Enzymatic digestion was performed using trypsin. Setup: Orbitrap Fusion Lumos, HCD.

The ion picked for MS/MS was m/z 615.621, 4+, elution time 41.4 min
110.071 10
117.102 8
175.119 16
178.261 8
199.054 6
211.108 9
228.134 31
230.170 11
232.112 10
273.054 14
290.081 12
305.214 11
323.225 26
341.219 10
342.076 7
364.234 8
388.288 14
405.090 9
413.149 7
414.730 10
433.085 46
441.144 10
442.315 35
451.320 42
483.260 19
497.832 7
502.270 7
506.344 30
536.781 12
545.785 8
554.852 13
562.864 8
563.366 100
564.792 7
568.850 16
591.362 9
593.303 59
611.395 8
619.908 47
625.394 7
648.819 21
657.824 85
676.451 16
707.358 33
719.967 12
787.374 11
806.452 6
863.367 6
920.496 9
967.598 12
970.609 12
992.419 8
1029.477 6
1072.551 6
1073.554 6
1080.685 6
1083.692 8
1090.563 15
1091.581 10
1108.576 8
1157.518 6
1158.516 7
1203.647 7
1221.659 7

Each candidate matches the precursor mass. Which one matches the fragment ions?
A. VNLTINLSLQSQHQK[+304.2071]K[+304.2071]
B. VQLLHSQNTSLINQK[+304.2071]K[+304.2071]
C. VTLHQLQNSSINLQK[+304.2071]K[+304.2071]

B, sequence VQLLHSQNTSLINQK[+304.2071]K[+304.2071]. Count of matched b and y ions: 3 for A, 14 for B and 8 for C.

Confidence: confident
What each peak is: 110.071 = immonium H, 211.108 = b2-NH3, 228.134 = b2, 305.214 = tag ion, 341.219 = b3, 364.234 = LLH internal, 442.315 = y2²⁺, 451.320 = y1, 497.832 = y3-NH3²⁺, 502.270 = b9-H2O²⁺, 506.344 = y3²⁺, 545.785 = b10-H2O²⁺, 554.852 = y4-NH3²⁺, 563.366 = y4²⁺, 591.362 = b5, 611.395 = y5-NH3²⁺, 619.908 = y5²⁺, 676.451 = y6²⁺, 719.967 = y7²⁺, 806.452 = b7, 920.496 = b8, 1090.563 = b10-H2O, 1108.576 = b10, 1203.647 = b11-H2O, 1221.659 = b11